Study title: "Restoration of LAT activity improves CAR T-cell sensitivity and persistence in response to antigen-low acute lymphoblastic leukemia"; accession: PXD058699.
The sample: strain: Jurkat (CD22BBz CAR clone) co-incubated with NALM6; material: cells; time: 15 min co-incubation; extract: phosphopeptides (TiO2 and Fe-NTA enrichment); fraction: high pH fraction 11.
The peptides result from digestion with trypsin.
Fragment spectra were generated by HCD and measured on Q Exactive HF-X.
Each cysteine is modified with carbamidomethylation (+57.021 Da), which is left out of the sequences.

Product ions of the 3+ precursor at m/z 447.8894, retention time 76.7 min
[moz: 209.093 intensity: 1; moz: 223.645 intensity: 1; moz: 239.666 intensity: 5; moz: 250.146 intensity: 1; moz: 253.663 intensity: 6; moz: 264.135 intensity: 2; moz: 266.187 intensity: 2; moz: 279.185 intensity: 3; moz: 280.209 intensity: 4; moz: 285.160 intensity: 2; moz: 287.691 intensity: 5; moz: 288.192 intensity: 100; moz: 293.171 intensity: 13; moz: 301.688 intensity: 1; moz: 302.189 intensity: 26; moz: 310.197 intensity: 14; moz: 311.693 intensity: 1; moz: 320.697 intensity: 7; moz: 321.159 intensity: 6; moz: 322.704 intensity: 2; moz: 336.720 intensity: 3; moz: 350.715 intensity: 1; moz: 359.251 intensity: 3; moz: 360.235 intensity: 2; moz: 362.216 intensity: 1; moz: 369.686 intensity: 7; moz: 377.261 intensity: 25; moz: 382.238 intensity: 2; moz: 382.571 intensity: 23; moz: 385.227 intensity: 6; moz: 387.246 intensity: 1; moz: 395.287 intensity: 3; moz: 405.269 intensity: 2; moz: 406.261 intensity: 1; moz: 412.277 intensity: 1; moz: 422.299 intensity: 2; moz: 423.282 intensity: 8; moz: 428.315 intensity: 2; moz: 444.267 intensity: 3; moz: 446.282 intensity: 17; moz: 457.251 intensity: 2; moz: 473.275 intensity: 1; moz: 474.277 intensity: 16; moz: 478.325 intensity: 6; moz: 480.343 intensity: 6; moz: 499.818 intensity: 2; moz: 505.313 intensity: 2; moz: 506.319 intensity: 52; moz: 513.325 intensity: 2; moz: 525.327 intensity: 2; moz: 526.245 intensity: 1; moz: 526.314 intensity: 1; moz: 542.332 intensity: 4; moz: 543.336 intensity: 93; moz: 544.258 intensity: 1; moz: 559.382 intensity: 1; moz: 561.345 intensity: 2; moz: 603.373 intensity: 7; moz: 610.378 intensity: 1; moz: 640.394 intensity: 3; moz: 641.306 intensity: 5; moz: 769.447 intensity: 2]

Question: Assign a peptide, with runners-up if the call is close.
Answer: FR[+6.0201]LT[+79.9663]PPS[+79.9663]PVR[+6.0201]
Estimated probability: 0.99

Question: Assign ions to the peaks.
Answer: y4-H3PO4 2+ 223.645 | b4-H3PO4 2+ 253.663 | y2 280.209 | b2-NH3 293.171 | b5-H3PO4 2+ 302.189 | b2 310.197 | y6-H3PO4 2+ 320.697 | y5 2+ 321.159 | b6-H3PO4 2+ 350.715 | y3-H2O 359.251 | y3-NH3 360.235 | y6 2+ 369.686 | y3 377.261 | a3 395.287 | b3-H2O 405.269 | b3 423.282 | y4-H3PO4 446.282 | b4-H3PO4 506.319 | y4-H2O 526.245 | y5-H3PO4 543.336 | y4 544.258 | b5-H3PO4 603.373 | y6-H3PO4 640.394 | y5 641.306

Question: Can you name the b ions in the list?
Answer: b2 and b3.

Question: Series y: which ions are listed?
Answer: y2, y3, y4, y5 and y6.